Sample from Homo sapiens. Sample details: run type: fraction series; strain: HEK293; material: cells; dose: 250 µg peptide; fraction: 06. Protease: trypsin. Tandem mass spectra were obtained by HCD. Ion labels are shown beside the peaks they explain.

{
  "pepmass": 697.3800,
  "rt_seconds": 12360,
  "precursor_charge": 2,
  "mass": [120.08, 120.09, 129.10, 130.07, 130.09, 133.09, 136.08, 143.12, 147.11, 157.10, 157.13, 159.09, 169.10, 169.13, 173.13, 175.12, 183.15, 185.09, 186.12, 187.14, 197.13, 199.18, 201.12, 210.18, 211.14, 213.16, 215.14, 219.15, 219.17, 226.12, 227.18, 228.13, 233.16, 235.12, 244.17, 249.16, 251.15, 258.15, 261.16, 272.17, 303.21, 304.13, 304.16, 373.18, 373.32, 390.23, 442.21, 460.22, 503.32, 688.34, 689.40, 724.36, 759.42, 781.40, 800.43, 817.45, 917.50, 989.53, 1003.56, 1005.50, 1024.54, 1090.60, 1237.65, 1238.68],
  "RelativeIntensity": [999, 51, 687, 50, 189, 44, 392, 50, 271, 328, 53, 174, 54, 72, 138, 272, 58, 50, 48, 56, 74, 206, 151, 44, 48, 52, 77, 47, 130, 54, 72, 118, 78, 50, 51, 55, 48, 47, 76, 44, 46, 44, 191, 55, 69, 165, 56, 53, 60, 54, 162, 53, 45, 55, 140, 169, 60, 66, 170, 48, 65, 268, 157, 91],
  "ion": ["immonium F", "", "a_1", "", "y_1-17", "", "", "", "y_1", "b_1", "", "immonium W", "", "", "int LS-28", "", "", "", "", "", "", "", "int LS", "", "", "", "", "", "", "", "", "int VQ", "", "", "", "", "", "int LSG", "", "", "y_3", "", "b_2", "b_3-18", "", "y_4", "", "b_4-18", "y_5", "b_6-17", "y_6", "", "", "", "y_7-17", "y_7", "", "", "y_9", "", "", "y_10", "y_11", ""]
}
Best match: [Carbamyl]-IFSSVQWLSGVK 90%
Formula: C65H100N16O18; Theoretical neutral mass: 1392.7402 Da; Protein: (E3-independent) E2 ubiquitin-conjugating enzyme (UBE2O, Q9C0C9); Position in protein: 272-283